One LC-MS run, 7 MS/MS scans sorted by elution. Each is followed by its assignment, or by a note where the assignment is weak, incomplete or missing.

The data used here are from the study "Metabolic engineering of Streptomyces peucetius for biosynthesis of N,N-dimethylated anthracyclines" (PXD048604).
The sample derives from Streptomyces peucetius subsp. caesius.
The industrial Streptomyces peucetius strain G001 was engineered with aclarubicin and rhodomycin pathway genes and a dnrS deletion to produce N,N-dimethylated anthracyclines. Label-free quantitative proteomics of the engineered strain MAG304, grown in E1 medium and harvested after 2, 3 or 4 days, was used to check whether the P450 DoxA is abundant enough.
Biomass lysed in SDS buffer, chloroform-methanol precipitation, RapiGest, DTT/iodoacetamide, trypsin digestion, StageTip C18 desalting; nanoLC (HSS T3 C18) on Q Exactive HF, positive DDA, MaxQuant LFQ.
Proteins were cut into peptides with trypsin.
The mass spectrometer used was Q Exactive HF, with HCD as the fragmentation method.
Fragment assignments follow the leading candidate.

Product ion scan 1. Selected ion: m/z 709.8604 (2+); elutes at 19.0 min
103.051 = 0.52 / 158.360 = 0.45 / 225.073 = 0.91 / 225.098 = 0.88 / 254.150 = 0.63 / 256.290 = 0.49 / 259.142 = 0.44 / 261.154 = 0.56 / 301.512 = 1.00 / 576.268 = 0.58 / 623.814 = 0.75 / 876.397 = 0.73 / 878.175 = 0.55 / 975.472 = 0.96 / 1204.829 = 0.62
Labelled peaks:
261.154 → y3 +GGK
576.268 → y6 +EGE
876.397 → y8 +K(cam)D
975.472 → y9 +V
623.814 → y12++ +GTI
Leading candidate: TAGTIVK(cam)DEGEGGK
Probability: 30%
Could also be: TAGTIVKD(cam)EGEGGK (5%)

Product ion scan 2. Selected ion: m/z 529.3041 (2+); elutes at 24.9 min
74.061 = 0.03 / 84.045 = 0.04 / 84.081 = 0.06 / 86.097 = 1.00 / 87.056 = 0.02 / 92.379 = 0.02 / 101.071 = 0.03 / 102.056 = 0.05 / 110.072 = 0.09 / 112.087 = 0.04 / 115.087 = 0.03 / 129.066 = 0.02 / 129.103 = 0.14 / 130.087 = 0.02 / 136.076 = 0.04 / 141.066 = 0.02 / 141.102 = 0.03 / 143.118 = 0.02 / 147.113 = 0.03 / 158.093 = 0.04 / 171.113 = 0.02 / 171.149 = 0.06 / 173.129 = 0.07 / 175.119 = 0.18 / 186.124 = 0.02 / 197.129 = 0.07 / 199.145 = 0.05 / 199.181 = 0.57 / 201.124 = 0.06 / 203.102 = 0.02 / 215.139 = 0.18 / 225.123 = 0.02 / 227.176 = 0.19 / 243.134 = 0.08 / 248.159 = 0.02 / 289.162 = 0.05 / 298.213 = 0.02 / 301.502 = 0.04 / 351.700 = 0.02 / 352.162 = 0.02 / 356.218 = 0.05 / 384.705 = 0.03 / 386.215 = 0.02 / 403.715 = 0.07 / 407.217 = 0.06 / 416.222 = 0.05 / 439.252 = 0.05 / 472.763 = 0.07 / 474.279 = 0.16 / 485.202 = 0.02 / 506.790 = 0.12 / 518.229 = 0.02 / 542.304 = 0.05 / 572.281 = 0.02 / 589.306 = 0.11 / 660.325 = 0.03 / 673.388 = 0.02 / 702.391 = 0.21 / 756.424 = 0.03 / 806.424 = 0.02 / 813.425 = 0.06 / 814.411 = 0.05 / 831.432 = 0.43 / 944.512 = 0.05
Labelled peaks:
175.119 → y1 +R
289.162 → y2 +N
474.279 → y3 +K(cam)
589.306 → y4 +D
702.391 → y5 +L
351.700 → y5++
831.432 → y6 +E
416.222 → y6++
944.512 → y7 +I
472.763 → y7++
227.176 → b2 +II
356.218 → b3 +E
158.093 → y1-NH3
572.281 → y4-NH3
813.425 → y6-H2O
814.411 → y6-NH3
407.217 → y6-H2O++
199.181 → a2
215.139 → internal-IE-CO
225.123 → internal-IE-H2O
243.134 → internal-IE
84.045 → imm. E-H2O
86.097 → imm. L/I
87.056 → imm. N
102.056 → imm. E
112.087 → imm. R-NH3
Leading candidate: IIELDK(cam)NR
Probability: 75%

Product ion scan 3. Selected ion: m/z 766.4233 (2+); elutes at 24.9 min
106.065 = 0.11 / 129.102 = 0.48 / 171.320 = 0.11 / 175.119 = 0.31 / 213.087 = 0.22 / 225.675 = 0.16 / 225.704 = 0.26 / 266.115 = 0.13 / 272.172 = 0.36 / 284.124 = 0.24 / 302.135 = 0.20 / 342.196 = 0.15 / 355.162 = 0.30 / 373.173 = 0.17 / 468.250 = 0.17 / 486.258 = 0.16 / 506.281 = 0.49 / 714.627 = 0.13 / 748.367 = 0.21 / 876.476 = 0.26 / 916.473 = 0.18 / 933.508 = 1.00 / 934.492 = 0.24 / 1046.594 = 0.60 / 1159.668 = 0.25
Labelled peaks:
175.119 → y1 +R
272.172 → y2 +P
506.281 → y4 +PH
876.476 → y7 +NAK(cam)
933.508 → y8 +G
1046.594 → y9 +L
1159.668 → y10 +L
302.135 → b3 +ETA
373.173 → b4 +A
486.258 → b5 +L
916.473 → y8-NH3
213.087 → b2-H2O
284.124 → b3-H2O
355.162 → b4-H2O
468.250 → b5-H2O
Leading candidate: ETAALLGNAK(cam)PHPR
Probability: 70%

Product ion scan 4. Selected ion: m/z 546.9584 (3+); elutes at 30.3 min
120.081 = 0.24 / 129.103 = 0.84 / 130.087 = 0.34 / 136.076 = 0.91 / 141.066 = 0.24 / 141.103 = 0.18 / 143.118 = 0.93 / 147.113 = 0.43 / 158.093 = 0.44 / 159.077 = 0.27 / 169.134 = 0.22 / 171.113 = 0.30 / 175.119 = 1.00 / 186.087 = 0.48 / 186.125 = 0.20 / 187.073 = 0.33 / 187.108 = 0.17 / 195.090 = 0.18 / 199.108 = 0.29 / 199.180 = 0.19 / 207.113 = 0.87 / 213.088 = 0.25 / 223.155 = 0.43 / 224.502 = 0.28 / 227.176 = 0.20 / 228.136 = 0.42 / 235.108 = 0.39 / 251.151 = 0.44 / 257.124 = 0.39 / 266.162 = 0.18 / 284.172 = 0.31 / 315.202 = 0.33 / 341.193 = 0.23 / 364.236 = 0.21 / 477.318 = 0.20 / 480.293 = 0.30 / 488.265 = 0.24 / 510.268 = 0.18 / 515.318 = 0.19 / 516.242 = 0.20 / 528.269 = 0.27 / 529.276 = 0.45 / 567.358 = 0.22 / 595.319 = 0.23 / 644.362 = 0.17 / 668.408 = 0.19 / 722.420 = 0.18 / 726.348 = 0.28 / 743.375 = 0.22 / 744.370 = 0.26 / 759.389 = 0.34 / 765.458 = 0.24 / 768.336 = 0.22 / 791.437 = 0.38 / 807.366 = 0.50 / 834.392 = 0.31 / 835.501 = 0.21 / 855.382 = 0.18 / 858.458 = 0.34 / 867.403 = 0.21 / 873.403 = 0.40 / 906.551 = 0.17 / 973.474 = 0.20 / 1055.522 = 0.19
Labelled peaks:
147.113 → y1 +K
284.172 → y2 +H
341.193 → y3 +G
567.358 → y5 +LI
668.408 → y6 +T
765.458 → y7 +P
528.269 → b4
873.403 → b7 +DTE
129.103 → y1-H2O
130.087 → y1-NH3
266.162 → y2-H2O
510.268 → b4-H2O
726.348 → b6-H2O
855.382 → b7-H2O
529.276 → b4 isotope
Leading candidate: EELRDTEPTLIGHK picked at isotope +1
Probability: 99%

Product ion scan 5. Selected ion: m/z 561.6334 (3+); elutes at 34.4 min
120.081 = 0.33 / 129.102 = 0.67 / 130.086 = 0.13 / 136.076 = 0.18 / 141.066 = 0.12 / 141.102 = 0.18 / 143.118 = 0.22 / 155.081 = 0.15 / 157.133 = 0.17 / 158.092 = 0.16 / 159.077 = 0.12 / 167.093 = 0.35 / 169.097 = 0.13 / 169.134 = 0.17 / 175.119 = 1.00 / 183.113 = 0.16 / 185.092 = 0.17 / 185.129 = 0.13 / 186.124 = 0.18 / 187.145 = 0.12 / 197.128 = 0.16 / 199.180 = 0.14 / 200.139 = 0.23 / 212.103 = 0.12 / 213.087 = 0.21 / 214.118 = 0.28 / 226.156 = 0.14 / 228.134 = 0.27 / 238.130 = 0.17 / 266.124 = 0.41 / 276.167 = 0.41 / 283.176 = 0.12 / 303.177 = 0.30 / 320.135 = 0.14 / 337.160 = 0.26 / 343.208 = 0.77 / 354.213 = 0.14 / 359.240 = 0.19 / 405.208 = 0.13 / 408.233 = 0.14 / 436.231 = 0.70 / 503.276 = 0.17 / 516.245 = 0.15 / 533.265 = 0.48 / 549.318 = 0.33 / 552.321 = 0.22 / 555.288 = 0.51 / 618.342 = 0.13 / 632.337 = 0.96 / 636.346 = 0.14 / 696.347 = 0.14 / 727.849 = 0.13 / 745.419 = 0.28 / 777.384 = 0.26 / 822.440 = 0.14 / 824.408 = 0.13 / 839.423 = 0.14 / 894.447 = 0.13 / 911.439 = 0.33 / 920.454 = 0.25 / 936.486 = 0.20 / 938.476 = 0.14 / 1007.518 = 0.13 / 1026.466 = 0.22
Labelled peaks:
175.119 → y1 +R
276.167 → y2 +T
405.208 → y3 +E
533.265 → y4 +Q
632.337 → y5 +V
745.419 → y6 +I
266.124 → b2 +(cam)-HA
337.160 → b3 +A
436.231 → b4 +V
549.318 → b5 +L
636.346 → b6 +S
938.476 → b10
158.092 → y1-NH3
516.245 → y4-NH3
618.342 → b6-H2O
920.454 → b10-H2O
167.093 → a1
238.130 → a2
408.233 → a4
141.066 → internal-GT-H2O
159.077 → internal-GT
200.139 → internal-VQ-CO
228.134 → internal-VQ
Leading candidate: (cam)-HAAVLSSGGTIVQETR
Probability: 50%
Could also be: H(cam)AAVLSSGGTIVQETR (25%)

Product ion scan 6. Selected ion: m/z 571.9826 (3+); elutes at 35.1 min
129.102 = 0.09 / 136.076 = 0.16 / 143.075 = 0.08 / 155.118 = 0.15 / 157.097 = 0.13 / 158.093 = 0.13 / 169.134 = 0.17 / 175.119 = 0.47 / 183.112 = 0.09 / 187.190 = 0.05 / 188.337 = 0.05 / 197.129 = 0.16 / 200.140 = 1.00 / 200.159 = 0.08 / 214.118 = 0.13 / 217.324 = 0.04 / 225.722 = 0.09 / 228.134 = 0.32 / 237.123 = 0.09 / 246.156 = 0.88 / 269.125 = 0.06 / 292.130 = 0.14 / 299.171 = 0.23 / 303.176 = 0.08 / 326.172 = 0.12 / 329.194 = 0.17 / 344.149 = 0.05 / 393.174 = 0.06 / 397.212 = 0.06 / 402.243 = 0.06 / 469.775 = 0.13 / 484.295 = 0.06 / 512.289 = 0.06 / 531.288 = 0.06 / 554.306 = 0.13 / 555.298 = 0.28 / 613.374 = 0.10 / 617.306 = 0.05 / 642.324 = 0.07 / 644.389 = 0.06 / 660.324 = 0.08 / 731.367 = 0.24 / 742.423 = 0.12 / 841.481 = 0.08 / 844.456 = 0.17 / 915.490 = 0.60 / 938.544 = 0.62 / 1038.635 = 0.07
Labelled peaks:
175.119 → y1 +R
329.194 → y3 +PG
613.374 → y5 +VK(cam)
742.423 → y6 +E
938.544 → y8 +PV
469.775 → y8++
157.097 → b2 +VG
214.118 → b3 +G
158.093 → y1-NH3
129.102 → a2
326.172 → internal-PVE
393.174 → internal-TYQ
136.076 → imm. Y
Leading candidate: VGGATYQVPVEVK(cam)PGR
Probability: 70%

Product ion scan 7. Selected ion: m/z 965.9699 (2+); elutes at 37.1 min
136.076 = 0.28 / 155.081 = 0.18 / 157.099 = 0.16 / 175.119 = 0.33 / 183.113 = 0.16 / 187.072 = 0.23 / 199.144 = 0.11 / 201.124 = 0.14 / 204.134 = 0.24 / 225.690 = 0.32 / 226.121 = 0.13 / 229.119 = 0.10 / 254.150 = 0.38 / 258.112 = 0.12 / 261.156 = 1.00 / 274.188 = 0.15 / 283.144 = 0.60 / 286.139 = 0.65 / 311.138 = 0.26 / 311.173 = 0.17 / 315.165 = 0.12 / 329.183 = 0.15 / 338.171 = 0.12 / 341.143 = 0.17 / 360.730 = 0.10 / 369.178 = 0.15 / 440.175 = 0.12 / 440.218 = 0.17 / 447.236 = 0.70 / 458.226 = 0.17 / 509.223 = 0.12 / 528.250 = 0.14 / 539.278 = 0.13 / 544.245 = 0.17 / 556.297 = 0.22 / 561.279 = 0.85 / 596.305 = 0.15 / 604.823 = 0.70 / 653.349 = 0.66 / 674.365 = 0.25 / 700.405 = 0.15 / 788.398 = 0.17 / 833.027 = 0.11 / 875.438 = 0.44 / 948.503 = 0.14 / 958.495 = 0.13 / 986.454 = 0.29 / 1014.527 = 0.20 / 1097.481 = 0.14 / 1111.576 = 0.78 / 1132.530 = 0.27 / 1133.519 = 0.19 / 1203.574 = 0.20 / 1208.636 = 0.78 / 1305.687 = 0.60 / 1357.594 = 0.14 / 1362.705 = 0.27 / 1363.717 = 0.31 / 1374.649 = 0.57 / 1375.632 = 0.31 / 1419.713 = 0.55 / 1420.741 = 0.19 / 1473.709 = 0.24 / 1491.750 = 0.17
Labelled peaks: none made
Leading candidate: unidentified